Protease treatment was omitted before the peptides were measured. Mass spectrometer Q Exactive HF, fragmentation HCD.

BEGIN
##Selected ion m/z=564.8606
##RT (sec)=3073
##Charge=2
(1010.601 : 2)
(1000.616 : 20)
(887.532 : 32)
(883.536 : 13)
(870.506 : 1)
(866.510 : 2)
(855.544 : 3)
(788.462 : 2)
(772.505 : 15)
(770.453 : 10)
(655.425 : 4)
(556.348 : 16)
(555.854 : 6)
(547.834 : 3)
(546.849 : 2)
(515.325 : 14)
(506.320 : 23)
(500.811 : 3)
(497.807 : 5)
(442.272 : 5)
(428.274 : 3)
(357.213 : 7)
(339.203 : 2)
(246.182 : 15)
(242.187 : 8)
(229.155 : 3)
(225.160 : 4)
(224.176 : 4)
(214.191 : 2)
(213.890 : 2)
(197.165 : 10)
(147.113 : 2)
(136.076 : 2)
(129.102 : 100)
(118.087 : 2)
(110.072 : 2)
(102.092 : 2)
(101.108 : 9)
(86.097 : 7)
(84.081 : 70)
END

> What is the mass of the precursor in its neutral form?
1127.707 Da [(m/z − 1.00728) × 2].

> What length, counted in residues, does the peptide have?
It contains 10 residues.

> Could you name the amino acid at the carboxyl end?
Valine [V].

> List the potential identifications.
KLDGSRLIKV
Conf.: high, 99%
Alternatives: none in contention

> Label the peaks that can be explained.
mz,ion
84.081,Imm-K-NH3
887.532,y8+
506.320,b9++
1000.616,y9+
556.348,prec-NH3++
772.505,y7+
246.182,y2+
883.536,b8+
770.453,b7+
101.108,a1+
242.187,b2+
86.097,Imm-L/I
357.213,b3+
555.854,prec-H2O++
442.272,b8++
497.807,b9-NH3++
224.176,b2-H2O+
225.160,b2-NH3+
229.155,y2-NH3+
500.811,y9++
855.544,a8+
866.510,b8-NH3+
214.191,a2+
118.087,y1+
339.203,b3-H2O+
870.506,y8-NH3+

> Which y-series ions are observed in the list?
y1, y2, y7, y8 and y9.

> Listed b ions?
b2, b3, b7, b8 and b9.